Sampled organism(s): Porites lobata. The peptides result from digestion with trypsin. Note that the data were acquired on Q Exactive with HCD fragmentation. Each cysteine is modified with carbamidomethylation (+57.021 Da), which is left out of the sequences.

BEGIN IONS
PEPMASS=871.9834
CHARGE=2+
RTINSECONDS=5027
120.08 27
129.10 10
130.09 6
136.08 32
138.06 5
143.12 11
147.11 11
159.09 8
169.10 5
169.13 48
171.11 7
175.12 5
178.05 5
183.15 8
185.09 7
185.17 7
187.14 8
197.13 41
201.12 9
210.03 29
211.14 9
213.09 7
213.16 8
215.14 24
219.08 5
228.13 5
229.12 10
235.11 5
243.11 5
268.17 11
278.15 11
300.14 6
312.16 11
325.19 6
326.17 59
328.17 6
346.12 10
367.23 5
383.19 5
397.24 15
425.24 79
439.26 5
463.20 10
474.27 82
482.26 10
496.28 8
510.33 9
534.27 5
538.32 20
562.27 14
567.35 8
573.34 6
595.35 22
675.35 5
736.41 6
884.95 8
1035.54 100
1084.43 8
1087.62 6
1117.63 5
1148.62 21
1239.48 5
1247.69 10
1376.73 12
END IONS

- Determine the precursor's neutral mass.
  With 1.00728 as the proton mass, (m/z − 1.00728) × 2 = 1741.952 Da.

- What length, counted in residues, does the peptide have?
  Residues: 16.

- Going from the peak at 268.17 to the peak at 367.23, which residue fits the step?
  The interval measures 99.06 and matches valine (V), residue mass 99.07.

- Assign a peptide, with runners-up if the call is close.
  GIPVEVIPMAYVPVMK
Estimated confidence: firm, 99%

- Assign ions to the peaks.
  129.10 = y1-H2O | 130.09 = y1-NH3 | 136.08 = imm Y | 143.12 = a2 | 147.11 = y1 | 171.11 = b2 | 268.17 = b3 | 278.15 = y2 | 300.14 = int(PMA) | 326.17 = int(PVE) | 328.17 = int(PVM) | 367.23 = b4 | 425.24 = int(PVEV) | 439.26 = int(IPVE) | 463.20 = int(PMAY) | 474.27 = y4 | 496.28 = b5 | 538.32 = int(PVEVI) | 562.27 = int(PMAYV) | 567.35 = a6 | 573.34 = y5 | 595.35 = b6 | 736.41 = y6 | 1035.54 = y9 | 1148.62 = y10 | 1247.69 = y11 | 1376.73 = y12

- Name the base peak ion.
  m/z 1035.54 represents y9, namely the last 9 residues (PMAYVPVMK), charge 1+.